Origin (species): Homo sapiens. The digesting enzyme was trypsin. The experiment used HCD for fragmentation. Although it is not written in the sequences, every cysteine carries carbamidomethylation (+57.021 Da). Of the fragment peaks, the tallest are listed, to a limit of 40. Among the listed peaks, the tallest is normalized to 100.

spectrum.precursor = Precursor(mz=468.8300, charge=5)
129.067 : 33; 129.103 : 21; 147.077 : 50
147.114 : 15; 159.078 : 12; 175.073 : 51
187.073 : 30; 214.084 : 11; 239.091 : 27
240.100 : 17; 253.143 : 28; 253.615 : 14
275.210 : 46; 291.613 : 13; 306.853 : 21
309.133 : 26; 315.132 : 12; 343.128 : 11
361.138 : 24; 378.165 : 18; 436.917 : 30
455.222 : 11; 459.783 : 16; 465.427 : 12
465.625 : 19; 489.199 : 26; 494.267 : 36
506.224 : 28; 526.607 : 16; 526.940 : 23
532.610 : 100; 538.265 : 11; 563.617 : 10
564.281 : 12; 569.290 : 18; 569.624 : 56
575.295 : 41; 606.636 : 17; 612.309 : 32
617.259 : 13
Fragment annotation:
| m/z | ion |
|---|---|
| 147.114 | y1 +K |
| 275.210 | y2 +K |
| 306.853 | y8^3 |
| 436.917 | y11^3 +FKD |
| 494.267 | y13^3 +GD |
| 532.610 | y14^3 +N(+0.98) |
| 575.295 | y15^3 +Q |
| 175.073 | b2 +SS |
| 361.138 | b4 +GE |
| 489.199 | b5 +Q |
| 617.259 | b6 +Q |
| 129.103 | y1-18 |
| 214.084 | b3-18 |
| 343.128 | b4-18 |
| 147.077 | a2 |
| 465.427 | parent-17^5 |
| 159.078 | internal GE-28 |
| 187.073 | internal GE |
| 315.132 | internal GEQ |
| 465.625 | parent-17^5 M+1 |
Best match: SSGEQQQN(+0.98)GDFKDGKNKTDKK (prob. 80%); alternatively SSGEQQQNGDFKDGKN(+0.98)KTDKK (prob. 10%); alternatively SSGEQQQ(+0.98)NGDFKDGKNKTDKK (prob. 10%)
Protein: Dual specificity calcium/calmodulin-dependent 3',5'-cyclic nucleotide phosphodiesterase 1C (PDE1C, Q14123)
Taxon: Homo sapiens
Precursor neutral mass: 2339.114 Da